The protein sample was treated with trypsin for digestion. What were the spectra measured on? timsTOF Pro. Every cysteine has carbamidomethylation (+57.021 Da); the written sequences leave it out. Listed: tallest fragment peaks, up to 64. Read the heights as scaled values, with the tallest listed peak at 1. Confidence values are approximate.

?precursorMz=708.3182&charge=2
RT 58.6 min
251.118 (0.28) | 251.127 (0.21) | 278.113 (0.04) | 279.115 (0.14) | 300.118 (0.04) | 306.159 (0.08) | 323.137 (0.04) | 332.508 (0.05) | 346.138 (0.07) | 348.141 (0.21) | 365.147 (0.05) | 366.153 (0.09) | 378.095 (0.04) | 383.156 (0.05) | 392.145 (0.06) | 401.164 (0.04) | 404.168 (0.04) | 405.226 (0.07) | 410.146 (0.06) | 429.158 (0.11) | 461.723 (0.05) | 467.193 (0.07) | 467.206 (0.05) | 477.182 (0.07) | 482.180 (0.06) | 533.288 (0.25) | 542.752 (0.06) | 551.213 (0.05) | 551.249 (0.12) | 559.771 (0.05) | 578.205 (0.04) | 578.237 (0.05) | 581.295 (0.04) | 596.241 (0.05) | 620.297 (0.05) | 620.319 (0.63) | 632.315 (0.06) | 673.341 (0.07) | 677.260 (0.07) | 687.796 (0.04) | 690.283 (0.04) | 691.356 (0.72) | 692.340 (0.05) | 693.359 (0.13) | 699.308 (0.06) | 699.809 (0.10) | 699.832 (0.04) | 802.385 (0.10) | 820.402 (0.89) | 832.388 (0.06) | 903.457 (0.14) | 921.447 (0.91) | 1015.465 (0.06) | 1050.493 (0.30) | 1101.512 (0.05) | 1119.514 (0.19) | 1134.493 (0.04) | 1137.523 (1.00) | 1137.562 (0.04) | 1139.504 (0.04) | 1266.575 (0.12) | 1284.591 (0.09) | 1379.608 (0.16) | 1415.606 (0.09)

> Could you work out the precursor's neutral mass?
That works out to 1414.622 Da: (m/z − 1.00728) × 2.

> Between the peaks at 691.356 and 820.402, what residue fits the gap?
Spacing 129.046 -> glutamate (E), residue mass 129.043.

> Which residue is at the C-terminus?
R, arginine.

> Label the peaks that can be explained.
* 306.159 = y2
* 405.226 = y3
* 533.288 = y4
* 620.319 = y5
* 691.356 = y6
* 820.402 = y7
* 921.447 = y8
* 1050.493 = y9
* 1137.523 = y10
* 1284.591 = y11
* 279.115 = b2
* 366.153 = b3
* 596.241 = b5
* 673.341 = y6-H2O
* 802.385 = y7-H2O
* 1119.514 = y10-H2O
* 1266.575 = y11-H2O
* 348.141 = b3-H2O
* 477.182 = b4-H2O
* 251.118 = a2
* 699.308 = parent-H2O^2
* 699.809 = parent-NH3^2

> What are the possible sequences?
MFSETEASQVMR (high)

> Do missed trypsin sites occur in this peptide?
Missed cleavages: none.

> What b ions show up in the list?
b2, b3 and b5.